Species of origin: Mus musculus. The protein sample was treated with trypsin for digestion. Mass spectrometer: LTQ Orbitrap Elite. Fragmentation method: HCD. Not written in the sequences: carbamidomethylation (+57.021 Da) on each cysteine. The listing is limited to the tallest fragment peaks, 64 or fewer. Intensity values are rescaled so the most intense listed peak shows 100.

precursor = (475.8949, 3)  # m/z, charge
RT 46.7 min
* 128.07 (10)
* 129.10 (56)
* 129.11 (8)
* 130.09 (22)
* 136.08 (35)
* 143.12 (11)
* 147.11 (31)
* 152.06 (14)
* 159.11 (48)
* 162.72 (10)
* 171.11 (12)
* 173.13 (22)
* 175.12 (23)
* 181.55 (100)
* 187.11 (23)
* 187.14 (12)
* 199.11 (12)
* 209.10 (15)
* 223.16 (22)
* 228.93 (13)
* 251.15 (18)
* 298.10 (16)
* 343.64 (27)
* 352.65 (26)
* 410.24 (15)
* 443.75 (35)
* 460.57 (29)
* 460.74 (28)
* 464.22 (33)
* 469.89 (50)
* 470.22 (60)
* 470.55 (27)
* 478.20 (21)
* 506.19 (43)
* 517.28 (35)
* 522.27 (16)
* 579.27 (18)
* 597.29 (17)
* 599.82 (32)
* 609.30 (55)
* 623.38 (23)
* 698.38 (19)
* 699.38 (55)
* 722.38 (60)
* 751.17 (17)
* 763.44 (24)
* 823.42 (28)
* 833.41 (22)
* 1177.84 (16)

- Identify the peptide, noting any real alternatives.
    CHAHPTLSEAFR | confident

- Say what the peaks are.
  175.12 y(1) | 298.10 b(2) | 343.64 b(6)-H2O^2+ | 352.65 b(6)^2+ | 460.74 y(8)^2+ | 469.89 p-H2O^3+ | 470.22 p-NH3^3+ | 478.20 a(4) | 506.19 b(4) | 522.27 y(4) | 609.30 y(5) | 722.38 y(6) | 823.42 y(7)